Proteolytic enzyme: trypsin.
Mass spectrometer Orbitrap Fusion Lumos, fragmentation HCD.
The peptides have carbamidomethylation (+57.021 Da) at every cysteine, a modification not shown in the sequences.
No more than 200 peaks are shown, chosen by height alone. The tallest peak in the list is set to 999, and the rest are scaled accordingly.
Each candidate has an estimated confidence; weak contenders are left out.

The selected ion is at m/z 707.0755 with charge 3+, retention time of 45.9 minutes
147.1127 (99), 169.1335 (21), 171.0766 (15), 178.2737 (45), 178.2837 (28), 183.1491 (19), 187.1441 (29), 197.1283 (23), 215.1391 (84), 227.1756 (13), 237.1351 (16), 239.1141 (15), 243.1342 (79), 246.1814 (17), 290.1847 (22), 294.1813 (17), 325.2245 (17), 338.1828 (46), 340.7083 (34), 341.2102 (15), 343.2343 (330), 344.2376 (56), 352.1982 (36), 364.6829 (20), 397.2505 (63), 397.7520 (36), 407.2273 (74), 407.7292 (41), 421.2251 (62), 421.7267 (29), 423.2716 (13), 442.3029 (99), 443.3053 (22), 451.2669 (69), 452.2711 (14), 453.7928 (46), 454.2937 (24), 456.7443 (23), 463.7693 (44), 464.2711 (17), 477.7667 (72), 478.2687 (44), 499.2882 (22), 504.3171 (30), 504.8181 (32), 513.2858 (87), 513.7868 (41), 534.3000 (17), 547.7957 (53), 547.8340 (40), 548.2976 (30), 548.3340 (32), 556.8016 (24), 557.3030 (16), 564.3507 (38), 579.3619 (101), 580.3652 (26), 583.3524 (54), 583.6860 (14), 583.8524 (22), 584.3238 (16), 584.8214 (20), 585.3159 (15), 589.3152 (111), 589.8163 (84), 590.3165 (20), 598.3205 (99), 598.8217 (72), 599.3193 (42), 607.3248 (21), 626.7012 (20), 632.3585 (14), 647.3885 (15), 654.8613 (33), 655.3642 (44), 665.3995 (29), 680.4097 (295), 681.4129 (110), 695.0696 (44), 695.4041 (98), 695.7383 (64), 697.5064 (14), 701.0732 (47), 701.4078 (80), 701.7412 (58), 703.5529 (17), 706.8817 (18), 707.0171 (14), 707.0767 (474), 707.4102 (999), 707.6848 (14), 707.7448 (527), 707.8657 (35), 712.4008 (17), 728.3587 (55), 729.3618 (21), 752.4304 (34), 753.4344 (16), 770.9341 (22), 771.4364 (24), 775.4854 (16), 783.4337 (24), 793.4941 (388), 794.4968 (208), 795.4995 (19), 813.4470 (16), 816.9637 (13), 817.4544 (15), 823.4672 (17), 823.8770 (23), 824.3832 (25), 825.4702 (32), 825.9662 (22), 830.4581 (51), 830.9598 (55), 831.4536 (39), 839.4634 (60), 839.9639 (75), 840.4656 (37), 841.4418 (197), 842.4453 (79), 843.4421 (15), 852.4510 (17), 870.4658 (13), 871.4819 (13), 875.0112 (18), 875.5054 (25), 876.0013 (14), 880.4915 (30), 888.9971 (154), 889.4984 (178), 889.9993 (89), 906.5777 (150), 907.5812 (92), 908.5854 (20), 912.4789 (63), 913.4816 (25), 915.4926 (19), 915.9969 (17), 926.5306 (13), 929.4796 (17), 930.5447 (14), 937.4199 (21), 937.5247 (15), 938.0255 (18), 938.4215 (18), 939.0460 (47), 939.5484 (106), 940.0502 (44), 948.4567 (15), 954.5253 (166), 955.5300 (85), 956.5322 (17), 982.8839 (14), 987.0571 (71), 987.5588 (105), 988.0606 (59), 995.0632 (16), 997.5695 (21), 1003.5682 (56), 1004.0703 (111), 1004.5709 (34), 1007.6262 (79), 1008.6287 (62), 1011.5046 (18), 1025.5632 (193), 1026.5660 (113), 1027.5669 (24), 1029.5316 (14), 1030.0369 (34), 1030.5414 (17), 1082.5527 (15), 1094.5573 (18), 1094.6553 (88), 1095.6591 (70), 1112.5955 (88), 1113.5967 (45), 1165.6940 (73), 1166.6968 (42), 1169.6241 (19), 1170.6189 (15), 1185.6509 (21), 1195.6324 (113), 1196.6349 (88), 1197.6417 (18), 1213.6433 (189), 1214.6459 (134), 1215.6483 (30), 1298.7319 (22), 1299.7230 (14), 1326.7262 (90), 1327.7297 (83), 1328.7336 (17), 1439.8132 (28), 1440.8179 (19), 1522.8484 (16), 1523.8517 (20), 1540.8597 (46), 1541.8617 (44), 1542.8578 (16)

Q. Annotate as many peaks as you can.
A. 147.1127 = y1; 169.1335 = internal VP-CO; 197.1283 = internal VP; 215.1391 = a2; 227.1756 = internal LL; 237.1351 = internal HV; 239.1141 = internal TH; 243.1342 = b2; 246.1814 = y2; 290.1847 = y5 2+; 325.2245 = y3-H2O; 338.1828 = internal THV; 340.7083 = y6 2+; 341.2102 = y6 2+ 13C; 343.2343 = y3; 344.2376 = y3 13C; 352.1982 = internal LTH; 364.6829 = b6 2+; 397.2505 = y7 2+; 397.7520 = y7 2+ 13C; 421.2251 = b7 2+; 421.7267 = b7 2+ 13C; 442.3029 = y4; 443.3053 = y4 13C; 451.2669 = internal LTHV; 452.2711 = internal LTHV 13C; 453.7928 = y8 2+; 454.2937 = y8 2+ 13C; 477.7667 = b8 2+; 478.2687 = b8 2+ 13C; 504.3171 = y9 2+; 504.8181 = y9 2+ 13C; 513.2858 = b9 2+; 513.7868 = b9 2+ 13C; 547.7957 = b10-H2O 2+; 547.8340 = y10 2+; 548.2976 = b10-H2O 2+ 13C; 548.3340 = y10 2+ 13C; 556.8016 = b10 2+; 557.3030 = b10 2+ 13C; 579.3619 = y5; 580.3652 = y5 13C; 583.3524 = y11 2+; 583.8524 = y11 2+ 13C; 598.3205 = b11-H2O 2+; 598.8217 = b11-H2O 2+ 13C; 599.3193 = b11-H2O 2+ 13C2; 607.3248 = b11 2+; 654.8613 = b12-H2O 2+; 655.3642 = b12-H2O 2+ 13C; 680.4097 = y6; 681.4129 = y6 13C; 701.0732 = prec-H2O 3+; 701.4078 = prec-NH3 3+; 701.7412 = prec-NH3 3+ 13C; 707.0767 = prec 3+; 707.4102 = prec 3+ 13C; 707.7448 = prec 3+ 13C2; 728.3587 = b6; 729.3618 = b6 13C; 770.9341 = b14 2+; 771.4364 = b14 2+ 13C; 775.4854 = y7-H2O; 793.4941 = y7; 794.4968 = y7 13C; 795.4995 = y7 13C2; 813.4470 = a7; 830.4581 = b15-H2O 2+; 830.9598 = b15-H2O 2+ 13C; 839.4634 = b15 2+; 839.9639 = b15 2+ 13C; 840.4656 = b15 2+ 13C2; 841.4418 = b7; 842.4453 = b7 13C; 843.4421 = b7 13C2; 880.4915 = b16-NH3 2+; 888.9971 = b16 2+; 889.4984 = b16 2+ 13C; 889.9993 = b16 2+ 13C2; 906.5777 = y8; 907.5812 = y8 13C; 908.5854 = y8 13C2; 926.5306 = a8; 937.5247 = b17 2+; 938.0255 = b17 2+ 13C; 939.0460 = y17 2+; 939.5484 = y17 2+ 13C; 940.0502 = y17 2+ 13C2; 954.5253 = b8; 955.5300 = b8 13C; 956.5322 = b8 13C2; 987.0571 = b18 2+; 987.5588 = b18 2+ 13C; 988.0606 = b18 2+ 13C2; 995.0632 = y18-NH3 2+; 997.5695 = a9; 1003.5682 = y18 2+; 1004.0703 = y18 2+ 13C; 1004.5709 = y18 2+ 13C2; 1007.6262 = y9; 1008.6287 = y9 13C; 1025.5632 = b9; 1026.5660 = b9 13C; 1027.5669 = b9 13C2; 1094.6553 = y10; 1095.6591 = y10 13C; 1112.5955 = b10; 1113.5967 = b10 13C; 1165.6940 = y11; 1166.6968 = y11 13C; 1185.6509 = a11; 1195.6324 = b11-H2O; 1196.6349 = b11-H2O 13C; 1197.6417 = b11-H2O 13C2; 1213.6433 = b11; 1214.6459 = b11 13C; 1215.6483 = b11 13C2; 1298.7319 = a12; 1326.7262 = b12; 1327.7297 = b12 13C; 1328.7336 = b12 13C2; 1439.8132 = b13; 1440.8179 = b13 13C; 1522.8484 = b14-H2O; 1523.8517 = b14-H2O 13C; 1540.8597 = b14; 1541.8617 = b14 13C; 1542.8578 = b14 13C2

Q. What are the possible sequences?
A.
1. IEEARELLASTILTHVPVK (confidence 0.99)